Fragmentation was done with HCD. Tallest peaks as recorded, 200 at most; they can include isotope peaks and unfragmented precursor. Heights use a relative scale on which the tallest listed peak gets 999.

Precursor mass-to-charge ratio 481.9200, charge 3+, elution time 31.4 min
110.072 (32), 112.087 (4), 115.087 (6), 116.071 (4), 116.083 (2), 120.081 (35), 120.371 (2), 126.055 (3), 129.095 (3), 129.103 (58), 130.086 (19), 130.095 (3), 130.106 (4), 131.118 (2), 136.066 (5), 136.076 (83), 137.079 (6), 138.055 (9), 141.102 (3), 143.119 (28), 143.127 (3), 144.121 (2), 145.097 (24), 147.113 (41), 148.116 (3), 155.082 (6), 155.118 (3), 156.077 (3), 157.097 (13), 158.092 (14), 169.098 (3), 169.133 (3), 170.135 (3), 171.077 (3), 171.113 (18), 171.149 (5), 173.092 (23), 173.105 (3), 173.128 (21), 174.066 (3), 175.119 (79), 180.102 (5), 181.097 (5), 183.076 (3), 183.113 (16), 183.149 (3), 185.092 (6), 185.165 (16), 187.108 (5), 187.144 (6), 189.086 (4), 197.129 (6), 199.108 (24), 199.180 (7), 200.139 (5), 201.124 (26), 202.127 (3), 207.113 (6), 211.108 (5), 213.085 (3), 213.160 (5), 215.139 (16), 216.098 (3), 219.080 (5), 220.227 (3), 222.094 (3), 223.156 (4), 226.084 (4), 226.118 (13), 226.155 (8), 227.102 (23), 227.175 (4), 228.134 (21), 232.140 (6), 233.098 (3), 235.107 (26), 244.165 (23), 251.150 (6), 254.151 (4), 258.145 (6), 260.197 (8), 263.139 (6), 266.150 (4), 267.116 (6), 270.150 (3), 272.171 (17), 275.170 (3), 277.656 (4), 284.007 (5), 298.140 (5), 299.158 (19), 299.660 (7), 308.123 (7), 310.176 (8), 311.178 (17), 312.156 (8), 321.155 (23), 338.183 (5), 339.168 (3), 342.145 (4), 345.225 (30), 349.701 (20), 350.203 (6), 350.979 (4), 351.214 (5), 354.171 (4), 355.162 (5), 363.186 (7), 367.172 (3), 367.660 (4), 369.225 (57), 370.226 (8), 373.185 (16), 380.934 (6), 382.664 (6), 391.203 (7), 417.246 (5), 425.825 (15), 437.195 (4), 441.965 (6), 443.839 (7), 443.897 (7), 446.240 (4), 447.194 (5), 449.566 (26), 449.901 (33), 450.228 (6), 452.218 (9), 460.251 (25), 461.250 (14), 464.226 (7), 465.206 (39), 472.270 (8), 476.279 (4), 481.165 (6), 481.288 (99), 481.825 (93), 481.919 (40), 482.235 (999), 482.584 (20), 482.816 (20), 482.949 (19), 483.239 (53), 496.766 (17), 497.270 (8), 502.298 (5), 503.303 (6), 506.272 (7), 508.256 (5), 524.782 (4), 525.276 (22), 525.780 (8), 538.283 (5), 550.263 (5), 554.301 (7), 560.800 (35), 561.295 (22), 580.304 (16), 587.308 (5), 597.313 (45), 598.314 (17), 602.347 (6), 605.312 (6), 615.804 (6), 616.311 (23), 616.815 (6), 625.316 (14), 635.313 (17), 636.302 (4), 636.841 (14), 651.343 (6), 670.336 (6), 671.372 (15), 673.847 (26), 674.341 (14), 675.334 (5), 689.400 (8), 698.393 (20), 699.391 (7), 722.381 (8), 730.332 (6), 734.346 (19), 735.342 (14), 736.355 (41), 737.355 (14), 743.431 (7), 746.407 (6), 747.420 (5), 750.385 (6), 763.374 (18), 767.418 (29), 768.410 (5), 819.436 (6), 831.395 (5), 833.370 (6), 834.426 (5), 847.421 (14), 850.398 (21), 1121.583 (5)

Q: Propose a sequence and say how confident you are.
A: PPEAGPQGLHDLGR
Reliability: 99%

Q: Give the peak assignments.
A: Imm-H 110.072, Imm-R-NH3 112.087, y1-NH3 158.092, y1 175.119, int AGP 226.118, y2 232.140, int PEA 298.140, y5++ 299.158, y5++ isotope 299.660, y3 345.225, int PEAG 355.162, y13+++ 449.566, y13+++ isotope 449.901, b5 452.218, y4 460.251, precursor+++ 481.919, y9++ 496.766, y9++ isotope 497.270, y10++ 525.276, y10++ isotope 525.780, b11++ 550.263, y11++ 560.800, y5 597.313, y5 isotope 598.314, y12-H2O++ 616.311, y12-H2O++ isotope 616.815, y12++ 625.316, b13++ 635.313, y13++ 673.847, b8 734.346, b8 isotope 735.342, y7-NH3 750.385, y7 767.418, a9 819.436, b9 847.421